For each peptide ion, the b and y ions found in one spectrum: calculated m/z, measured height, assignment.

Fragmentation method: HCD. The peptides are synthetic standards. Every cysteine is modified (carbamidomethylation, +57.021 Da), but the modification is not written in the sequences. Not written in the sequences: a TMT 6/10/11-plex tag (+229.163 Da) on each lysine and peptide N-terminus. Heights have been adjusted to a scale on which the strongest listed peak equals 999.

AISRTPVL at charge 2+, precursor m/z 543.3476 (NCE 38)
132.1019 = 196 (y1);
231.1703 = 176 (y2);
301.2073 = 607 (b1);
328.2231 = 509 (y3);
329.2159 = 999 (b4^2+);
379.7397 = 548 (b5^2+);
414.2914 = 392 (b2);
428.2661 = 137 (b6^2+);
429.2708 = 137 (y4);
477.8003 = 685 (b7^2+);
501.3234 = 294 (b3);
585.3719 = 59 (y5);
657.4245 = 118 (b4);
672.4039 = 274 (y6);
785.4880 = 411 (y7)

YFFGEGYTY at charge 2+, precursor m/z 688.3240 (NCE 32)
182.0812 = 180 (y1);
283.1288 = 290 (y2);
393.2336 = 90 (b1);
540.3019 = 160 (b2);
687.3704 = 210 (b3);
744.3918 = 220 (b4);
873.4344 = 400 (b5);
930.4559 = 999 (b6);
1093.5192 = 340 (b7);
1194.5669 = 40 (b8)

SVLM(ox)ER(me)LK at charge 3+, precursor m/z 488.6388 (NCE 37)
317.2022 = 270 (b1);
330.2419 = 430 (y3^2+);
376.2757 = 999 (y1);
394.7632 = 200 (y4^2+);
416.2707 = 759 (b2);
489.3598 = 709 (y2);
529.3547 = 759 (b3);
676.3901 = 90 (b4)